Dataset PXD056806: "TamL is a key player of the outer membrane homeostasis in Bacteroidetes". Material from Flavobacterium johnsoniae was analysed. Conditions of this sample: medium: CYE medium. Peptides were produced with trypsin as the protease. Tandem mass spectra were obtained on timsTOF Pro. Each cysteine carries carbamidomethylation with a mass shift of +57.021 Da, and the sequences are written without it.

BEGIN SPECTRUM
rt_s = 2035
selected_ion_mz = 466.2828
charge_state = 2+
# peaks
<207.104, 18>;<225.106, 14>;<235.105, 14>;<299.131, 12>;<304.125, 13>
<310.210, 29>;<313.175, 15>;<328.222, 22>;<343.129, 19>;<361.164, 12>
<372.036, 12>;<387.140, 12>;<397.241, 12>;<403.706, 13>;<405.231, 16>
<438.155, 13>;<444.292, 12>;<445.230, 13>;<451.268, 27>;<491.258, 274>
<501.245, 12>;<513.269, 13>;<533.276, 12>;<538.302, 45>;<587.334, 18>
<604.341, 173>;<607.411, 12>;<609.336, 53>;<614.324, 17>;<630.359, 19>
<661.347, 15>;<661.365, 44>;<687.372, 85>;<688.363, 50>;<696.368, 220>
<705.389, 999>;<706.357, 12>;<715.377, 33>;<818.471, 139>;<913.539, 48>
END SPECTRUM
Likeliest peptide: LITLSTQR
Match confidence: high
Alternative assignments: n/a
Mods: none
Formula: C40H74N12O13
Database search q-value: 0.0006
Taxon: Flavobacterium johnsoniae
Measured neutral mass: 930.551 Da
Order not shown by the fragments: S5-R8
Labelled peaks:
310.21,b3-H2O
328.22,b3
491.26,y4
604.34,y5
687.37,y6-H2O
688.36,y6-NH3
705.39,y6
818.47,y7